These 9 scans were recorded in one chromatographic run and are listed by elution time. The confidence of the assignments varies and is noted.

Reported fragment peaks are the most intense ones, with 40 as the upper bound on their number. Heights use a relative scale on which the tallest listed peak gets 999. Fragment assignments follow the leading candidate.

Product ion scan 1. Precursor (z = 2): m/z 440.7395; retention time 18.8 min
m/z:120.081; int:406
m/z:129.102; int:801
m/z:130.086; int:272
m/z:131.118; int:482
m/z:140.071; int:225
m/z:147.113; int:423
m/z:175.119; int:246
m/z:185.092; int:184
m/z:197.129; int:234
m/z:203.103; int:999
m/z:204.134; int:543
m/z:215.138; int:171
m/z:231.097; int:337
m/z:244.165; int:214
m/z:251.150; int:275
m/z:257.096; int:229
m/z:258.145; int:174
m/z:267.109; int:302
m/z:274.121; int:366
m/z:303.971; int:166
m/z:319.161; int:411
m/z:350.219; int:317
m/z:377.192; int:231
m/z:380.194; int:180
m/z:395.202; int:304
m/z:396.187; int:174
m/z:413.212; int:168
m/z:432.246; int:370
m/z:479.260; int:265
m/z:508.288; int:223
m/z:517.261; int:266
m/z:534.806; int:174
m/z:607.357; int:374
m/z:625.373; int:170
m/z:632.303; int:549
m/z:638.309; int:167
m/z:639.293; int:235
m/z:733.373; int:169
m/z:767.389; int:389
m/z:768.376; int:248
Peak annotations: 129.10 (y1-18) | 130.09 (y1-17) | 147.11 (y1) | 258.15 (y2) | 274.12 (b2) | 350.22 (VLH internal) | 377.19 (y3-18) | 395.20 (y3) | 508.29 (y4) | 607.36 (y5) | 767.39 (y6)
Putative peptide: LC(cam)VLHE(-h2o)K
Assignment confidence: very likely

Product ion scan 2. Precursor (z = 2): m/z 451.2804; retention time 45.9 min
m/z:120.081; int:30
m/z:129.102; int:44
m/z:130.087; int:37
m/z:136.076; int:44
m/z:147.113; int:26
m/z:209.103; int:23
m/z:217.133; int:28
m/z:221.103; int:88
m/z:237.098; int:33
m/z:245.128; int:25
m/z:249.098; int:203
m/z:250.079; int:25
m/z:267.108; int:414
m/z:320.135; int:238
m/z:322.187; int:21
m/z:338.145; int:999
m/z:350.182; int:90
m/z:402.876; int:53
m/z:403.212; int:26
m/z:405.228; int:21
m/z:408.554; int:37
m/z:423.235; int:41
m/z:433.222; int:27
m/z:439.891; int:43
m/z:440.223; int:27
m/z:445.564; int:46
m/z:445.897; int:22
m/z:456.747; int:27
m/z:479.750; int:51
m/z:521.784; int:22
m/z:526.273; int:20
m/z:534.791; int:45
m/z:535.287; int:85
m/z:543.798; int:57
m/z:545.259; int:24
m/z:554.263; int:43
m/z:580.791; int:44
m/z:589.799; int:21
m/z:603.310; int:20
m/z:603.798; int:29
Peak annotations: no assignments
Putative peptide: not identified

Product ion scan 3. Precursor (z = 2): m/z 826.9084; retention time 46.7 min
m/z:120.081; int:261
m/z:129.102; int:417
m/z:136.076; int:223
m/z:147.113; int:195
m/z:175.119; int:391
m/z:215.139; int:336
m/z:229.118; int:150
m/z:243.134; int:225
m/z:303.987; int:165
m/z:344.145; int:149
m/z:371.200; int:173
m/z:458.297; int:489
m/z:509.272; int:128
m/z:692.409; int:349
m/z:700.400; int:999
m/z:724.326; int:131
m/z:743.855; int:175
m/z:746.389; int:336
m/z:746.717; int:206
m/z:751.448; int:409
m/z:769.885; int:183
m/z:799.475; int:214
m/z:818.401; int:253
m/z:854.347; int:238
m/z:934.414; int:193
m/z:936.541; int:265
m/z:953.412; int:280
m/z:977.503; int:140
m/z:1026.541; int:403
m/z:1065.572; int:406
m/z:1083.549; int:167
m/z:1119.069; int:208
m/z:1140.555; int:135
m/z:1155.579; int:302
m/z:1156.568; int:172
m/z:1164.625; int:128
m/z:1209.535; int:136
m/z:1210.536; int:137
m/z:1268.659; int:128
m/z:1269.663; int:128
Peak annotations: 175.12 (y1) | 344.15 (N(deam)VE internal) | 700.40 (y6) | 769.89 (y13^2) | 799.48 (y7) | 818.40 (p-17^2) | 854.35 (b7) | 953.41 (b8) | 1065.57 (y9) | 1164.63 (y10)
Putative peptide: NMQN(deam)VEHVPLSLDR
Assignment confidence: toss-up
Close rivals: N(deam)MQNVEHVPLSLDR, long shot; NMQ(deam)NVEHVPLSLDR, long shot
Too few site-determining ions to place the modification firmly.

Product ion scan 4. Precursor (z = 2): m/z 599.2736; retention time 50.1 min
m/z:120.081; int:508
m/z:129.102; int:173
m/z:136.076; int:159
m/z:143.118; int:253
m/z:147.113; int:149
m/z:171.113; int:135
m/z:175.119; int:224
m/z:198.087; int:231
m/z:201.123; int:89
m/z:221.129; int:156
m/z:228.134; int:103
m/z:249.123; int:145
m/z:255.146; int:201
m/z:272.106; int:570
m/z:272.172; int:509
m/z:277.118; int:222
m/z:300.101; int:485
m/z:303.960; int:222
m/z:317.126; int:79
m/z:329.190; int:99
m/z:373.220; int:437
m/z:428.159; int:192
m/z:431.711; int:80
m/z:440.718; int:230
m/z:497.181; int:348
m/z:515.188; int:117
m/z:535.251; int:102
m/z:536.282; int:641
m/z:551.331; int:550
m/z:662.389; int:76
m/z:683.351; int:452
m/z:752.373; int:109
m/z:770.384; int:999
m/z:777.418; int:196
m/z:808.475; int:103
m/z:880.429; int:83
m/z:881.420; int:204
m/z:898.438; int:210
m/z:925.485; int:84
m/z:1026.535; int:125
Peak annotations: 120.08 (imm. F) | 136.08 (imm. Y) | 175.12 (y1) | 228.13 (VQ internal) | 255.15 (y2-17) | 272.11 (a3) | 272.17 (y2) | 300.10 (b3) | 373.22 (y3) | 428.16 (b4) | 440.72 (y7-18^2) | 497.18 (b5-18) | 515.19 (b5) | 536.28 (y4) | 683.35 (y5) | 752.37 (y6-18) | 770.38 (y6) | 880.43 (y7-18) | 881.42 (y7-17) | 898.44 (y7)
Putative peptide: C(pyrocam)GVQSFYTPR
Assignment confidence: likely

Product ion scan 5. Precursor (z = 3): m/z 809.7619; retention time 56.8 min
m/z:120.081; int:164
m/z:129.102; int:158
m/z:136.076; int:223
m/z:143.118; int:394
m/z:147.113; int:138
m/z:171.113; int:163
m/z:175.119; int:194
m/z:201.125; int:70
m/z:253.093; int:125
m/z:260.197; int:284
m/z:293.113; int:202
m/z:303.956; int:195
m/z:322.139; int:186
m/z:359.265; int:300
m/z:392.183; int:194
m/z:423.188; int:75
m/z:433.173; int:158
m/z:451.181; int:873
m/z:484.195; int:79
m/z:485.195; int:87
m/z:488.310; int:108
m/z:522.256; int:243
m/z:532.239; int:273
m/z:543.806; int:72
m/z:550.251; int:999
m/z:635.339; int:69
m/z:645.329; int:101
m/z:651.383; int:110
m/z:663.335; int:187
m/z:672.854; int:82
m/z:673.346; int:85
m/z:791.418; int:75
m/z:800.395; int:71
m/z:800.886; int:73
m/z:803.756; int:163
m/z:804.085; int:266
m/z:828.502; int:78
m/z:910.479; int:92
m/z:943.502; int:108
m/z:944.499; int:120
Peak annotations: 143.12 (a2) | 171.11 (b2) | 175.12 (y1) | 672.85 (y12^2) | 800.40 (b14^2) | 803.76 (p-18^3) | 804.09 (p-17^3) | 828.50 (y8)
Putative peptide: AVLSAEQLRDEEVHAGLGELLR and a sodium ion in place of a proton (+21.982 Da), position not fixed by the fragments
Assignment confidence: toss-up

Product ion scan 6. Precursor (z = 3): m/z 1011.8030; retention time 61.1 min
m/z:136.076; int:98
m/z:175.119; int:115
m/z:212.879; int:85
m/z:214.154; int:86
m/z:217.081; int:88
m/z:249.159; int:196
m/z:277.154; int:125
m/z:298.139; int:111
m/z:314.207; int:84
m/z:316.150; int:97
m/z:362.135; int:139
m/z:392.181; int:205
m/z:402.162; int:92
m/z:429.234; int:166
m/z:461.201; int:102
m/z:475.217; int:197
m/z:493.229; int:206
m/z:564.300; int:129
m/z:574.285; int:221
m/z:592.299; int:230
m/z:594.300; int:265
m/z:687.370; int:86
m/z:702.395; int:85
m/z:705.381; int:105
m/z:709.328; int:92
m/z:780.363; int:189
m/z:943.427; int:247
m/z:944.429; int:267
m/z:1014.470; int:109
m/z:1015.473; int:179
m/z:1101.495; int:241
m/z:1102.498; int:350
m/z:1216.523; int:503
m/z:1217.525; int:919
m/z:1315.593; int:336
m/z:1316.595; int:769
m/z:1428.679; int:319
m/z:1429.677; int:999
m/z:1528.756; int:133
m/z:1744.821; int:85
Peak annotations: no assignments
Putative peptide: no confident match

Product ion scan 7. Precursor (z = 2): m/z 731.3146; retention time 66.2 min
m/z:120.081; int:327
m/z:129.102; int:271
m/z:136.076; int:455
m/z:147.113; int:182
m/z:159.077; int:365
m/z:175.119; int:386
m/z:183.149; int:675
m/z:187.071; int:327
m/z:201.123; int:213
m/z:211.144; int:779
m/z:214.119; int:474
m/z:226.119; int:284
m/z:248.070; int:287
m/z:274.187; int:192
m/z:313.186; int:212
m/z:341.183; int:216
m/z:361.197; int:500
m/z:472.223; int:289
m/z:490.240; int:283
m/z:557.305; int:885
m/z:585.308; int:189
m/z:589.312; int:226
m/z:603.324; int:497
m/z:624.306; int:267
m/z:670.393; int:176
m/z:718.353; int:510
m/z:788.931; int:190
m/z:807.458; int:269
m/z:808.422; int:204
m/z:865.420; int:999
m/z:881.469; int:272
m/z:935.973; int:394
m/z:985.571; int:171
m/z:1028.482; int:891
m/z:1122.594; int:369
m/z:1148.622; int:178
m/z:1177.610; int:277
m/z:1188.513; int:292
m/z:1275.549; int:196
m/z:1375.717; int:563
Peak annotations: 120.08 (imm. F) | 136.08 (imm. Y) | 159.08 (a2) | 175.12 (y1) | 187.07 (b2) | 248.07 (SC(cam) internal) | 361.20 (y2) | 490.24 (y3) | 585.31 (y4-18) | 603.32 (y4) | 718.35 (y5) | 865.42 (y6) | 1028.48 (y7) | 1188.51 (y8) | 1275.55 (y9)
Putative peptide: N(deam)ASC(cam)YFDIEWR
Assignment confidence: very likely

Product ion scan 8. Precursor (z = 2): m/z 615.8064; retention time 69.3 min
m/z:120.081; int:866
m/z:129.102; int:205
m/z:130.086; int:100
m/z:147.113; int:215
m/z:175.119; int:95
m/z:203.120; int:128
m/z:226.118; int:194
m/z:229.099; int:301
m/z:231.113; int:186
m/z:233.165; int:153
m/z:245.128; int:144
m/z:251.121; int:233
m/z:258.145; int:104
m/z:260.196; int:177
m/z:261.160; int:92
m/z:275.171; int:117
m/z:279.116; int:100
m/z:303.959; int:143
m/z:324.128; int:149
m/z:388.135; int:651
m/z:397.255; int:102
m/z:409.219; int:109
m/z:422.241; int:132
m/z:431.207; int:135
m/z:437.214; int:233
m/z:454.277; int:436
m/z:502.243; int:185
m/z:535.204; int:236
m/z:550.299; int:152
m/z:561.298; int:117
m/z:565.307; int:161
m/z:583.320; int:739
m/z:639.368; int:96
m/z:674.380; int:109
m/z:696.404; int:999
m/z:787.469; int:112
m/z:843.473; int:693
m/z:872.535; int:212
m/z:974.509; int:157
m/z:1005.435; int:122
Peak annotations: 120.08 (imm. F) | 129.10 (y1-18) | 130.09 (y1-17) | 147.11 (y1) | 229.10 (a2) | 233.17 (FL-28 internal) | 251.12 (MF-28 internal) | 260.20 (y2) | 261.16 (FL internal) | 279.12 (MF internal) | 324.13 (EGH internal) | 388.14 (b3) | 397.26 (y3) | 422.24 (y7^2) | 437.21 (LEGH internal) | 454.28 (y4) | 535.20 (b4) | 565.31 (y5-18) | 583.32 (y5) | 696.40 (y6) | 843.47 (y7) | 974.51 (y8)
Putative peptide: C(pyrocam)IMFLEGHLK
Assignment confidence: likely

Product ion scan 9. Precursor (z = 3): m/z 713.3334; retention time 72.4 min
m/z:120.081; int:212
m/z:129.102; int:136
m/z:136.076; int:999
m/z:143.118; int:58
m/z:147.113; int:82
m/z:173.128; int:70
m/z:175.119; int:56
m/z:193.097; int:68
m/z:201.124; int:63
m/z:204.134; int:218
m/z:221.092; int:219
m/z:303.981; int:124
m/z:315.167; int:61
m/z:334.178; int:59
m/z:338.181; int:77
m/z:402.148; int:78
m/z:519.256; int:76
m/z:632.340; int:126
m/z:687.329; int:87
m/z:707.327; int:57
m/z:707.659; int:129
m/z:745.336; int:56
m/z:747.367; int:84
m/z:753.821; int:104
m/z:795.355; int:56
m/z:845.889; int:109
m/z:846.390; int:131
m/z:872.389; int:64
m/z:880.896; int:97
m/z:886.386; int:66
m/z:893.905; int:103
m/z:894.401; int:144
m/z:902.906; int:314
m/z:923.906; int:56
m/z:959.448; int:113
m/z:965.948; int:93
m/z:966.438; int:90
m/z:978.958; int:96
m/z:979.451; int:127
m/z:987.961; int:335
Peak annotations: 120.08 (imm. F) | 129.10 (y1-18) | 136.08 (imm. Y) | 147.11 (y1) | 173.13 (TV-28 internal) | 193.10 (a2) | 201.12 (TV internal) | 204.13 (y2) | 221.09 (b2) | 315.17 (y3-18) | 334.18 (b3) | 519.26 (y4) | 632.34 (y5) | 707.33 (p-18^3) | 707.66 (p-17^3) | 747.37 (y6) | 795.36 (y13^2) | 845.89 (y14^2) | 846.39 (y14^2 M+1) | 893.91 (y15-18^2) | 894.40 (y15-17^2) | 902.91 (y15^2) | 959.45 (y16^2) | 978.96 (y17-18^2) | 979.45 (y17-17^2) | 987.96 (y17^2)
Putative peptide: YGINTTDIFQTVDLWEGK and a calcium ion in place of two protons (+37.947 Da), position not fixed by the fragments
Assignment confidence: very likely

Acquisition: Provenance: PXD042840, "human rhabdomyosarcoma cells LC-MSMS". Sampled organism(s): Homo sapiens. Sample conditions: strain: RD cell line; EV-A71 strain H; material: cells; medium: DMEM with 2% FBS; treatment: EV-A71 infection + Pien Tze Huang; dose: 20 µg/mL Pien Tze Huang; MOI 0.01; time: 24 h. The protease used was trypsin. Fragmentation was carried out by HCD, with Q Exactive HF as the instrument.